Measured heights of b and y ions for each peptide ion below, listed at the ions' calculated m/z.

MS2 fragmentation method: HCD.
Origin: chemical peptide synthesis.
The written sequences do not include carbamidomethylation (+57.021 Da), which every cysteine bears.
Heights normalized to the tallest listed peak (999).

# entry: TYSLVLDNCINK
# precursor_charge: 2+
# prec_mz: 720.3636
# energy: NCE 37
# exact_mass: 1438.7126
#Ion m/z, int, Ion
147.11, 97, y1
261.16, 553, y2
265.12, 999, b2
352.15, 588, b3
374.24, 203, y3
465.23, 51, b4
534.27, 241, y4
564.30, 26, b5
648.31, 356, y5
763.34, 321, y6
876.42, 483, y7
975.49, 233, y8
1088.58, 60, y9
1175.61, 159, y10

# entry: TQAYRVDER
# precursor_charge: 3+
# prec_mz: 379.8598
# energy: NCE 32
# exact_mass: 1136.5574
#Ion m/z, int, Ion
175.12, 399, y1
230.11, 121, b2
304.16, 999, y2
337.68, 60, y5 2+
419.21, 135, y6 2+
454.73, 800, y7 2+
518.26, 87, y4
518.76, 371, y8 2+

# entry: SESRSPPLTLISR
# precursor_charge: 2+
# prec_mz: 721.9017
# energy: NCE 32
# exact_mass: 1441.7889
#Ion m/z, int, Ion
175.12, 294, y1
217.08, 74, b2
448.78, 86, y8 2+
460.22, 126, b4
547.25, 118, b5
613.86, 999, y11 2+
799.50, 66, y7
854.44, 79, b8
896.56, 388, y8
955.48, 64, b9
983.59, 199, y9
1068.57, 110, b10
1181.65, 90, b11
1268.68, 69, b12

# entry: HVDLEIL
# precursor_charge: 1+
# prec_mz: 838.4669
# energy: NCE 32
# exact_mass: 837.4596
#Ion m/z, int, Ion
132.10, 4, y1
237.13, 502, b2
245.19, 16, y2
352.16, 221, b3
465.25, 302, b4
594.29, 999, b5
602.34, 14, y5
701.41, 6, y6
707.37, 878, b6

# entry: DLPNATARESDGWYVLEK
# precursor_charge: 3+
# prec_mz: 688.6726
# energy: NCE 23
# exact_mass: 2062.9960
#Ion m/z, int, Ion
147.11, 16, y1
229.12, 151, b2
276.16, 14, y2
326.17, 8, b3
389.24, 15, y3
419.23, 3, y6 2+
488.31, 8, y4
511.25, 13, b5
613.29, 999, y10 2+
614.28, 4, b12 2+
651.37, 28, y5
683.34, 42, b7
691.34, 12, y11 2+
726.86, 38, y12 2+
777.38, 102, y13 2+
812.90, 106, y14 2+
837.45, 7, y6
869.92, 134, y15 2+
894.47, 35, y7
894.93, 7, b16 2+
918.45, 877, y16 2+
968.48, 8, b9
1009.50, 13, y8